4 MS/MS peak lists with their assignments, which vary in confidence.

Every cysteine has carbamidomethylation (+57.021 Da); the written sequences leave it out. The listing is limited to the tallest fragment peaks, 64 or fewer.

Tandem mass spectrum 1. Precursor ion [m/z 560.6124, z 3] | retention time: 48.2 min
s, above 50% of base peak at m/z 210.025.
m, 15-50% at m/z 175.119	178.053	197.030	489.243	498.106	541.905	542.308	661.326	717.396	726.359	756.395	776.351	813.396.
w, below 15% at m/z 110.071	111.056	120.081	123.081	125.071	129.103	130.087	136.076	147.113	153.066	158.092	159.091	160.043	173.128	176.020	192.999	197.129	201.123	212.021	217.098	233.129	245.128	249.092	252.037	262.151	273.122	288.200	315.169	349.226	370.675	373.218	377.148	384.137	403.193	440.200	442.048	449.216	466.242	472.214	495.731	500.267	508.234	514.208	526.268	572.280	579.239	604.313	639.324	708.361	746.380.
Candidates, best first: {"KVTM(ox)QIWDTAGQER picked at isotope +1": "85%"}
Explained intensity: 30%; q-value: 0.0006
Fragment annotation:
y1-NH3 158.092
W immonium 159.091
y1 175.119
y4++ 245.128
internal-TM(ox)Q 377.148
y4-NH3 472.214
y4 489.243
b5 604.313
y6 661.326
b6 717.396
y7 776.351

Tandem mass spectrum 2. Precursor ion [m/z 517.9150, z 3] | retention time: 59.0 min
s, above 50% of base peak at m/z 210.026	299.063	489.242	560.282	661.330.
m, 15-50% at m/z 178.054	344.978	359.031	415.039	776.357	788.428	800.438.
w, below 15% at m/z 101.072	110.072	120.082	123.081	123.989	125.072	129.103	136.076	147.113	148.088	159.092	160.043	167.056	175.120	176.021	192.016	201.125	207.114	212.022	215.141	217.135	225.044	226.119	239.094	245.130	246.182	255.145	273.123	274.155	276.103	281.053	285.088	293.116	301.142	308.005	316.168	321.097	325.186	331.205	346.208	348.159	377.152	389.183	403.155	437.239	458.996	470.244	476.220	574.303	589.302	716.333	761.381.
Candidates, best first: {"VTM(ox)QIWDTAGQER picked at isotope +1": "99%"}
Explained intensity: 37%; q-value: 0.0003
Fragment annotation:
Q immonium 101.072
W immonium 159.092
y1 175.120
b2 201.125
b3 348.159
internal-TM(ox)Q 377.152
b4 476.220
y4 489.242
y5 560.282
b5 589.302
y6 661.330
y7 776.357

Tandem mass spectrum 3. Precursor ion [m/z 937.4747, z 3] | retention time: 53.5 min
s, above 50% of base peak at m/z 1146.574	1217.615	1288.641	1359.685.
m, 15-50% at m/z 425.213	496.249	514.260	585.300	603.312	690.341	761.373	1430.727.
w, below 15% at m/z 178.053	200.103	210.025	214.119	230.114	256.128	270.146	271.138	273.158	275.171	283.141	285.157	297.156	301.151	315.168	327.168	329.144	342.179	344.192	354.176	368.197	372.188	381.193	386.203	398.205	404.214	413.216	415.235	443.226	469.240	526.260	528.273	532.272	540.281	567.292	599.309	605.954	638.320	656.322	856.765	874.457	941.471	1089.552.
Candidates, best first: none found

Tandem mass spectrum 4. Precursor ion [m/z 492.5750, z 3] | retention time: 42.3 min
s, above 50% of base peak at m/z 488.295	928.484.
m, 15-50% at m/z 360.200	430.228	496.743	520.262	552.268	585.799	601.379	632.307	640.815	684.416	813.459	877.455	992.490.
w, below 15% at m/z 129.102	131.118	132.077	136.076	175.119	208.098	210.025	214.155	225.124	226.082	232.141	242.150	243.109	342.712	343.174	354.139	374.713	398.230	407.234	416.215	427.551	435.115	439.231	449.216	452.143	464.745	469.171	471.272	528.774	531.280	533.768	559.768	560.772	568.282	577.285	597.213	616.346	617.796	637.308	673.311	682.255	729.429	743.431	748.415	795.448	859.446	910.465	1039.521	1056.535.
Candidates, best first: {"IQNQDEM(ox)IKQGR": "90%"}
Explained intensity: 66%; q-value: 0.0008; Termini: one end was not made by the enzyme
Fragment annotation:
y1 175.119
a2 214.155
b2-NH3 225.124
y2 232.141
b2 242.150
y6-CH4SO++ 342.712
y3-NH3 343.174
y3 360.200
y6++ 374.713
y7-CH4SO++ 407.234
y7-H2O++ 430.228
y7++ 439.231
y8-CH4SO++ 464.745
y4-NH3 471.272
y4 488.295
y8++ 496.743
y9-CH4SO++ 528.774
y9-NH3++ 552.268
y9++ 560.772
y10-CH4SO++ 585.799
y5 601.379
y10++ 617.796
y11-NH3++ 673.311
y6-CH4SO 684.416
y6 748.415
y7-CH4SO 813.459
y7-H2O 859.446
y7 877.455
y8-CH4SO 928.484
y8 992.490

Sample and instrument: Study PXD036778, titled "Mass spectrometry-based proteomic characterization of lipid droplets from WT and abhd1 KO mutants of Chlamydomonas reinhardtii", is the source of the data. The specimen is from Chlamydomonas reinhardtii. Lipid droplets isolated by sucrose gradient flotation from French-press lysed N-starved cells, detergent and salt washed, trypsin digested, nanoLC-MS/MS on Q Exactive HF, label-free. Proteolysis: trypsin. Instrument for these spectra: Q Exactive HF.